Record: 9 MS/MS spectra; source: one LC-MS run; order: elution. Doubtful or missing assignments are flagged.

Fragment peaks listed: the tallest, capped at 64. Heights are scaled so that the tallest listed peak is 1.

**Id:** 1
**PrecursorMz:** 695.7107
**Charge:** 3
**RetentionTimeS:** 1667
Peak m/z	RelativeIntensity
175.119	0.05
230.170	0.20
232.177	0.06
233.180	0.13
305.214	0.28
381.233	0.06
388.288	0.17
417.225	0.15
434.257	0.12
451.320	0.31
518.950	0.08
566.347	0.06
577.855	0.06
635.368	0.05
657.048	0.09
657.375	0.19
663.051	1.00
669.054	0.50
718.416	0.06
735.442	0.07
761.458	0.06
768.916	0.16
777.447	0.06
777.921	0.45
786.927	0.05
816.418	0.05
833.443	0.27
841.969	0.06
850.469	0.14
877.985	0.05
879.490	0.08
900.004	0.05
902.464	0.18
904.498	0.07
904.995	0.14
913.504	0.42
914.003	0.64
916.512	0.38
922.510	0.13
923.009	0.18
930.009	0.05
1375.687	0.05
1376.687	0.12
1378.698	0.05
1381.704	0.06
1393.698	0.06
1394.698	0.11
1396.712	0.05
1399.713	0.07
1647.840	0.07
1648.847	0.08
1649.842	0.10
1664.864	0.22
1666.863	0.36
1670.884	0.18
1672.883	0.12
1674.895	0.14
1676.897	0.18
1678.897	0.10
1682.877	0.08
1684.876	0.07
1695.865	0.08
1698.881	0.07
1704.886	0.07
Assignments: 451.32 [y1], 566.35 [y2], 434.26 [b1], 718.42 [b3], 833.44 [b4], 417.23 [b4++], 577.86 [y5-H3PO4++], 635.37 [y6-H3PO4++], 777.45 [y8-H3PO4++], 816.42 [b4-NH3], 902.46 [b5-H3PO4], 768.92 [b8-H3PO4++], 663.05 [p-H3PO4+++], 305.21 [tag ion]
Match: [+304.2071]-EQRDS[+79.9663]SK[+304.2071]DK[+304.2071]
Chance of being right: 70%
Other candidates: [+304.2071]-EQRDSS[+79.9663]K[+304.2071]DK[+304.2071] 30%
Positional isomers that this scan does not fully resolve.

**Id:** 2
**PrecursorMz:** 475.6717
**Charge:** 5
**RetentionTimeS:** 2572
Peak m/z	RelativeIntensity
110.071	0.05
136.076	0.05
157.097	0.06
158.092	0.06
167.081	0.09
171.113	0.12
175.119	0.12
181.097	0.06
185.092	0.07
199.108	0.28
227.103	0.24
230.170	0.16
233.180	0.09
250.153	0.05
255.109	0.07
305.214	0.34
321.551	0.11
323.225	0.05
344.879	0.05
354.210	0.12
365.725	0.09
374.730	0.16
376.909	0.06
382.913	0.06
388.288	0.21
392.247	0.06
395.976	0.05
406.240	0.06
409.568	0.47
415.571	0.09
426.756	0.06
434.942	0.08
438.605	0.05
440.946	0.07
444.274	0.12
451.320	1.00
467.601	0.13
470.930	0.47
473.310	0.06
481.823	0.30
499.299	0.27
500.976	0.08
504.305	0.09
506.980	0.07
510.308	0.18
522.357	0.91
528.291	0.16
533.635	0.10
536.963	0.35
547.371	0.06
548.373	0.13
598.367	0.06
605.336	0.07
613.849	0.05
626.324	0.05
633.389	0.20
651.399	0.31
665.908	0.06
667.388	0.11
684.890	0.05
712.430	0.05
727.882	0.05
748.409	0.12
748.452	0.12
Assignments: 451.32 [y1], 522.36 [y2], 651.40 [y3], 748.45 [y4], 374.73 [y4++], 354.21 [b3+++], 415.57 [b5+++], 633.39 [y3-H2O], 365.73 [y4-H2O++], 481.82 [b3-H3PO4++], 613.85 [b5-H2O++], 665.91 [b7-H3PO4++], 305.21 [tag ion]
Match: [+304.2071]-K[+304.2071]RS[+79.9663]PSPSPTPEAK[+304.2071]
Chance of being right: 85%
Other candidates: [+304.2071]-K[+304.2071]RSPS[+79.9663]PSPTPEAK[+304.2071] 10%; [+304.2071]-K[+304.2071]RSPSPS[+79.9663]PTPEAK[+304.2071] 5%
Positional isomers that this scan does not fully resolve.
Modified residues: a TMTpro tag on the N-terminus, a TMTpro tag on K1, phosphorylation on S3 and a TMTpro tag on K13

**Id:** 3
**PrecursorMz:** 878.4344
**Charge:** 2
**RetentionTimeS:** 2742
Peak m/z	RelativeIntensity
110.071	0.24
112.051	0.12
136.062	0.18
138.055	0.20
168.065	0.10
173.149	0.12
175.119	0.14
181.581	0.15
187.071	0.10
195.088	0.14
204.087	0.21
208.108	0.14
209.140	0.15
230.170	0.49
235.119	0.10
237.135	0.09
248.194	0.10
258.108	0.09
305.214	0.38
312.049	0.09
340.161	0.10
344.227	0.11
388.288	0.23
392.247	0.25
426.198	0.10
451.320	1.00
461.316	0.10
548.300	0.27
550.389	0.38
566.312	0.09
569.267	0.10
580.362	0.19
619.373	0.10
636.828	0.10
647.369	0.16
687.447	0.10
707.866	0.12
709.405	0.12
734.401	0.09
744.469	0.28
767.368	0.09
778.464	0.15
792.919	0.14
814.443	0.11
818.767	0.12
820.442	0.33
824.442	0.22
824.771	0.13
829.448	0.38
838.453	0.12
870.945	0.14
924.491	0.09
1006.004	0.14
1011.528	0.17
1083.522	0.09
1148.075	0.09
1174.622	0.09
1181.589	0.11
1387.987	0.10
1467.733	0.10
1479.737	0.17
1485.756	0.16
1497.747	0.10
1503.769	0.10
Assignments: 451.32 [y1], 580.36 [y2], 709.41 [y3], 924.49 [y5], 1011.53 [y6], 392.25 [b1], 820.44 [y4-NH3], 548.30 [b3-H3PO4], 647.37 [b4-H3PO4], 734.40 [b5-H3PO4], 829.45 [p-H3PO4++], 305.21 [tag ion]
Match: [+304.2071]-SSS[+79.9663]VSSQEEK[+304.2071]
Chance of being right: 60%
Other candidates: [+304.2071]-SS[+79.9663]SVSSQEEK[+304.2071] 30%; [+304.2071]-SSSVS[+79.9663]SQEEK[+304.2071] 10%
Positional isomers that this scan does not fully resolve.

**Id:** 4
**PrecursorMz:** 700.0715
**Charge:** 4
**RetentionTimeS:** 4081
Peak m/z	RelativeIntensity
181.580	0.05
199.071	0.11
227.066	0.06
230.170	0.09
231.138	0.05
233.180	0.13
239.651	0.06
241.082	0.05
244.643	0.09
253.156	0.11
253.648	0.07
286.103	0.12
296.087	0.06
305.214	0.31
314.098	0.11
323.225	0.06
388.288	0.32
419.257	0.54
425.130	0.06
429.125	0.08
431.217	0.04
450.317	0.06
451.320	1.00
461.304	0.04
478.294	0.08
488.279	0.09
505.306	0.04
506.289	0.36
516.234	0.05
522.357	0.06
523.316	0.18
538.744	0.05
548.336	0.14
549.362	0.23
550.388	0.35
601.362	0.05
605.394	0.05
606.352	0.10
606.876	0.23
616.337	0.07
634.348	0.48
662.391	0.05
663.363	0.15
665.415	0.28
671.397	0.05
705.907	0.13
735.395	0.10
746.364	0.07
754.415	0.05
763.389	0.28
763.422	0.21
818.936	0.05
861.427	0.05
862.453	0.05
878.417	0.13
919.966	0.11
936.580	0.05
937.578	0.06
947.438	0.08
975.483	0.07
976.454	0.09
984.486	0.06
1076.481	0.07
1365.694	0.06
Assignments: 451.32 [y1], 550.39 [y2], 665.42 [y3], 549.36 [y4++], 606.88 [y5++], 671.40 [y6++], 419.26 [b1], 506.29 [b2], 634.35 [b3], 763.39 [b4], 878.42 [b5], 662.39 [y6-H2O++], 705.91 [y7-H3PO4++], 763.42 [y8-H3PO4++], 488.28 [b2-H2O], 616.34 [b3-H2O], 746.36 [b4-NH3], 947.44 [b6-H3PO4], 1076.48 [b7-H3PO4], 478.29 [a2], 606.35 [a3], 735.40 [a4], 548.34 [int DK[+304.2071]], 663.36 [int DK[+304.2071]D], 305.21 [tag ion]
Match: [+304.2071]-NSQEDS[+79.9663]EDS[+79.9663]EDK[+304.2071]DVK[+304.2071]
Chance of being right: 99%
Modified residues: a TMTpro tag on the N-terminus, phosphorylation on S6, phosphorylation on S9, a TMTpro tag on K12 and a TMTpro tag on K15

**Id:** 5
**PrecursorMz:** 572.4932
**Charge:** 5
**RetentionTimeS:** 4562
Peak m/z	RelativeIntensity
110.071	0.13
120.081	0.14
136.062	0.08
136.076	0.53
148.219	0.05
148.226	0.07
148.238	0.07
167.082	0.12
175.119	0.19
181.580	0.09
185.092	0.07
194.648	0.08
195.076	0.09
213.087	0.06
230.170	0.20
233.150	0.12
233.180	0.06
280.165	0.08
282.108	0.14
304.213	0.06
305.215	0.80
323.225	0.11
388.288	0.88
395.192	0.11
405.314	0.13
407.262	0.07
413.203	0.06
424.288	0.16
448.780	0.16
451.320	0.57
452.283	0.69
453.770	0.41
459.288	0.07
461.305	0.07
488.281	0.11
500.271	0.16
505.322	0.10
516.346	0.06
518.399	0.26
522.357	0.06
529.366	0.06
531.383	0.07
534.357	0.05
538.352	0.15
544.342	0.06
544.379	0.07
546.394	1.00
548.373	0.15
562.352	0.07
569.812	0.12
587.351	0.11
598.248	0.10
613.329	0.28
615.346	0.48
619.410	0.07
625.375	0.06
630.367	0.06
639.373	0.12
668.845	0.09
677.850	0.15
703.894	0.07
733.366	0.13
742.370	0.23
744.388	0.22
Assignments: 175.12 [y1], 453.77 [y5++], 452.28 [b1], 615.35 [b2], 744.39 [b3], 639.37 [b5++], 703.89 [b6++], 488.28 [y6-H3PO4++], 569.81 [y7-H3PO4++], 613.33 [y8-H3PO4++], 677.85 [y9-H3PO4++], 742.37 [y10-H3PO4++], 630.37 [b5-H2O++], 424.29 [a1], 587.35 [a2], 120.08 [F immonium], 136.08 [Y immonium], 305.22 [tag ion]
Match: [+304.2071]-FYETK[+304.2071]EESYS[+79.9663]PSK[+304.2071]DR
Chance of being right: 98%
Modified residues: a TMTpro tag on the N-terminus, a TMTpro tag on K5, phosphorylation on S10 and a TMTpro tag on K13

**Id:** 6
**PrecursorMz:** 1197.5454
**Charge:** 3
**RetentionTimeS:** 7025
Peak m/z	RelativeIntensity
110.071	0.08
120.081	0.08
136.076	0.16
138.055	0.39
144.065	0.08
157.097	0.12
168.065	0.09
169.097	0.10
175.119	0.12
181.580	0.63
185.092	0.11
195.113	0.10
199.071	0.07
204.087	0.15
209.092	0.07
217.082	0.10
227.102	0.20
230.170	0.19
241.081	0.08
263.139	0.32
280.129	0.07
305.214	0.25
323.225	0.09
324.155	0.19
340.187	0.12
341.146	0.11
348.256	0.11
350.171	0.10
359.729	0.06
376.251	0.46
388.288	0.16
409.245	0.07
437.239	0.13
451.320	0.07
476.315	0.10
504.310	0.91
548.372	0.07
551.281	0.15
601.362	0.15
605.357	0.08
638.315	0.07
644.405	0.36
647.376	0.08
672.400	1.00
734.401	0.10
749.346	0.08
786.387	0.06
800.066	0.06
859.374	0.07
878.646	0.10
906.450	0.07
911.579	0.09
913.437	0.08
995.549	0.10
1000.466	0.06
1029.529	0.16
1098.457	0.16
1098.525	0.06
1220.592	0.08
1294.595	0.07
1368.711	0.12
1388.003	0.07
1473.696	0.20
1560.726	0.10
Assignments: 263.14 [y2], 350.17 [y3], 376.25 [b1], 504.31 [b2], 601.36 [b3], 672.40 [b4], 995.55 [b7], 786.39 [y7-H3PO4], 1473.70 [y14-H3PO4], 1560.73 [y15-H3PO4], 348.26 [a1], 476.32 [a2], 644.41 [a4], 324.16 [int PPE], 340.19 [int PEL], 437.24 [int PPEL], 551.28 [int PPELN], 638.32 [int PPELNS], 120.08 [F immonium], 136.08 [Y immonium], 305.21 [tag ion]
Match: [+304.2071]-AQPAPPELNSESEDYSPSSSETVRS[+79.9663]PNSPF
Chance of being right: 40%
Other candidates: [+304.2071]-AQPAPPELNSESEDYSPSS[+79.9663]SETVRSPNSPF 20%; [+304.2071]-AQPAPPELNSESEDYSPS[+79.9663]SSETVRSPNSPF 10%; [+304.2071]-AQPAPPELNSESEDYS[+79.9663]PSSSETVRSPNSPF 5%
Positional isomers that this scan does not fully resolve.

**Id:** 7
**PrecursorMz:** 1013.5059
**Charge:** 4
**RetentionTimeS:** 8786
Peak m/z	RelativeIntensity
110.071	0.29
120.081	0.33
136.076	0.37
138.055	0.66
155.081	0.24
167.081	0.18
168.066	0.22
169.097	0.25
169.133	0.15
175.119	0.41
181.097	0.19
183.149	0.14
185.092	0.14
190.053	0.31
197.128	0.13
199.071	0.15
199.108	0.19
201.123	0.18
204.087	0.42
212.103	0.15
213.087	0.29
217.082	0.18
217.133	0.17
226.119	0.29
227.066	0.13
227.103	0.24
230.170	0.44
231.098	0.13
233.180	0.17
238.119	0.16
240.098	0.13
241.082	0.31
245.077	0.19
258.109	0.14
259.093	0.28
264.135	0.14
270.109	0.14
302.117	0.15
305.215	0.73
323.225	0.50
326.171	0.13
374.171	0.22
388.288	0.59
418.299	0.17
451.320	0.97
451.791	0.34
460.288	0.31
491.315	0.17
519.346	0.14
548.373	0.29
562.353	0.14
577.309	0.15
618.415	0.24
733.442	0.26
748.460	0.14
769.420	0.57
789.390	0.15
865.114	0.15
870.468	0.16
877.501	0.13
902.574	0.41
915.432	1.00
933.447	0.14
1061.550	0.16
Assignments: 175.12 [y1], 460.29 [y4], 769.42 [y7], 870.47 [y8], 491.32 [b2], 733.44 [b4], 305.22 [tag ion]
Match: [+304.2071]-SVIEPLPVT[+79.9663]PTRDVATS[+79.9663]PISPTENNTTPPDALTR
Chance of being right: 15%
Other candidates: [+304.2071]-SVIEPLPVT[+79.9663]PTRDVATSPIS[+79.9663]PTENNTTPPDALTR 10%; [+304.2071]-SVIEPLPVTPTRDVATS[+79.9663]PIS[+79.9663]PTENNTTPPDALTR 5%
Positional isomers that this scan does not fully resolve.

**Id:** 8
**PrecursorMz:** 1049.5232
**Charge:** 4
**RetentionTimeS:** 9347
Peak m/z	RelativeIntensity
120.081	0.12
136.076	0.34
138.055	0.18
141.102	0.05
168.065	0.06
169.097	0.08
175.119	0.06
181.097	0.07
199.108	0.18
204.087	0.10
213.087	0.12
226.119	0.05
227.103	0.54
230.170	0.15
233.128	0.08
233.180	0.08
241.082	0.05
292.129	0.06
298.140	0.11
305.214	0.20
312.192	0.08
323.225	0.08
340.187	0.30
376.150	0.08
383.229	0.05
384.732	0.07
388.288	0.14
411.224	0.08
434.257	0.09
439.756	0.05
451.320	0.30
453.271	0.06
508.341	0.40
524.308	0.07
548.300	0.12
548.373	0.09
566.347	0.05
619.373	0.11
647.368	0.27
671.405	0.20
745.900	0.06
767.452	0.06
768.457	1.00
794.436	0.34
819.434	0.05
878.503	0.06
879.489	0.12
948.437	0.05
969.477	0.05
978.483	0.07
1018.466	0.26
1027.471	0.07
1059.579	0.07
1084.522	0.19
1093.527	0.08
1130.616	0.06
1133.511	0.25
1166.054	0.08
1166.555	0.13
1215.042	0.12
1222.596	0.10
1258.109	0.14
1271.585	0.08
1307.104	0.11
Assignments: 451.32 [y1], 508.34 [y2], 671.41 [y3], 768.46 [y4], 384.73 [y4++], 1059.58 [y6], 1130.62 [y7], 434.26 [b1], 548.30 [b2], 647.37 [b3], 794.44 [b4], 948.44 [b13++], 1027.47 [b15++], 1133.51 [b17++], 1215.04 [b18++], 1271.59 [b19++], 1307.10 [b20++], 879.49 [y5-NH3], 745.90 [b11-H3PO4++], 819.43 [b12-H3PO4++], 978.48 [b15-H3PO4++], 1018.47 [b15-H2O++], 1084.52 [b17-H3PO4++], 1166.05 [b18-H3PO4++], 1222.60 [b19-H3PO4++], 1258.11 [b20-H3PO4++], 619.37 [a3], 141.10 [int AP-CO], 169.10 [int AP], 181.10 [int TP-H2O], 199.11 [int TP], 213.09 [int PD], 226.12 [int QP], 227.10 [int PE], 292.13 [int YQ], 298.14 [int APE], 340.19 [int PEI], 376.15 [int PDY], 411.22 [int IAPE], 453.27 [int PEII], 524.31 [int PEIIA], 120.08 [F immonium], 136.08 [Y immonium], 305.21 [tag ion], 1166.56 [b18-H3PO4++ iso1]
Match: [+304.2071]-ENVFPGT[+79.9663]TTRTFC[+57.0215]GTPDYIAPEIIAYQPYGK[+304.2071]
Chance of being right: 35%
Other candidates: [+304.2071]-ENVFPGTT[+79.9663]TRTFC[+57.0215]GTPDYIAPEIIAYQPYGK[+304.2071] 25%; [+304.2071]-ENVFPGTTT[+79.9663]RTFC[+57.0215]GTPDYIAPEIIAYQPYGK[+304.2071] 20%; [+304.2071]-ENVFPGTTTRT[+79.9663]FC[+57.0215]GTPDYIAPEIIAYQPYGK[+304.2071] 15%
Positional isomers that this scan does not fully resolve.

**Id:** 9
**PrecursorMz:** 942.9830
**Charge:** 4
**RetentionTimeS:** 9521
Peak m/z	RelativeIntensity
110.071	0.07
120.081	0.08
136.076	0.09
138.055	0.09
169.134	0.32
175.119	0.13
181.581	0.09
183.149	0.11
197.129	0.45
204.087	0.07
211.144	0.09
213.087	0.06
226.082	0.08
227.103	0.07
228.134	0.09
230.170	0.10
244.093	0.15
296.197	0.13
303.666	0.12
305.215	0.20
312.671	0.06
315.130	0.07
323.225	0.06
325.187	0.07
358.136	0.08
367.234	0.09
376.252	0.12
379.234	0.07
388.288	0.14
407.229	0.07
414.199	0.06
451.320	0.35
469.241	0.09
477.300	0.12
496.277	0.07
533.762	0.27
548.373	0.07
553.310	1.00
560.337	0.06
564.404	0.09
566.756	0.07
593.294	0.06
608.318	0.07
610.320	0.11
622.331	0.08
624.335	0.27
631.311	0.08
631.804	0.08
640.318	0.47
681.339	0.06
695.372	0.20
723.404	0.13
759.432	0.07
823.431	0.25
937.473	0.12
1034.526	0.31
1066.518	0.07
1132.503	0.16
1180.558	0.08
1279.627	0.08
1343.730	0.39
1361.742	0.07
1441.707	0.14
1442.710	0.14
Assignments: 175.12 [y1], 553.31 [y5], 1132.50 [y10], 566.76 [y10++], 1441.71 [y13], 376.25 [b1], 477.30 [b2], 624.34 [b3], 695.37 [b4], 823.43 [b5], 937.47 [b6], 1066.52 [b7], 1180.56 [b8], 1279.63 [b9], 622.33 [y6-H3PO4], 469.24 [y9-H3PO4++], 1034.53 [y10-H3PO4], 1343.73 [y13-H3PO4], 560.34 [b3-CH4SO], 759.43 [b5-CH4SO], 169.13 [int PV-CO], 183.15 [int IP-CO], 197.13 [int PV], 211.14 [int IP], 226.08 [int NE-H2O], 228.13 [int VQ], 244.09 [int NE], 296.20 [int PVV], 315.13 [int AEN], 325.19 [int VQP], 358.14 [int NEN], 367.23 [int PVVA], 414.20 [int VAEN], 496.28 [int PVVAE], 610.32 [int PVVAEN], 305.22 [tag ion], 1442.71 [y13 iso1]
Match: [+304.2071]-ATM[+15.9949]AQNENVVVQPVVAENIPVIPLSDS[+79.9663]PPPSR
Chance of being right: 85%
Modified residues: a TMTpro tag on the N-terminus, oxidation on M3 and phosphorylation on S27

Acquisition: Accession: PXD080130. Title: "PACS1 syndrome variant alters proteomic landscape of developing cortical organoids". The biological material was derived from Homo sapiens. Sample conditions: material: cortical organoids. The peptides come from proteins digested with trypsin. The measurements used Orbitrap Fusion Lumos as the mass spectrometer and HCD for fragmentation.